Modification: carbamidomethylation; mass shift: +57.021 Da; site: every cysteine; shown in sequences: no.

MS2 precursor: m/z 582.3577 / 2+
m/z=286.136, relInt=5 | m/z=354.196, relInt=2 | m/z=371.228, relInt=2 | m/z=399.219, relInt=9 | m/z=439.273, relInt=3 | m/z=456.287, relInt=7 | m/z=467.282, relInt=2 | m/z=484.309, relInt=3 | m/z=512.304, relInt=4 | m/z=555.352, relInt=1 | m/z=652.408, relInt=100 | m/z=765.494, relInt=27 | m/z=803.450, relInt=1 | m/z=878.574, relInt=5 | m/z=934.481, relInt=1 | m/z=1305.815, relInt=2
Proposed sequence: GDLLLPVPALR
Confidence: firm, 99%
Runners-up: none close
Modifications: none; Molecular formula: C54H94N14O14; Share of listed intensity explained: 94%; Protein: arginine--tRNA ligase (PDIGIT_LOCUS2517, A0A9W4XI94); Protein's organism: Periconia digitata; Precursor neutral mass: 1162.701 Da; Residues the ladder does not order: G1-L3, P8-R11
Fragment ions: 456.287 [y4]; 555.352 [y5]; 652.408 [y6]; 765.494 [y7]; 878.574 [y8]; 286.136 [b3]; 399.219 [b4]; 512.304 [b5]; 371.228 [a4]; 484.309 [a5]

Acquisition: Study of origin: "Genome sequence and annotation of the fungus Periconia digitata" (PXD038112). Sample: Periconia digitata. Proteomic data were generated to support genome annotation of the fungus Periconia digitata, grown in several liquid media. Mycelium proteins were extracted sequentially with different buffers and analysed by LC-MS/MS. Recorded for this sample: strain: Y3 (CNCM I-4278); material: mycelium. Digested with trypsin. Instrument: timsTOF Pro.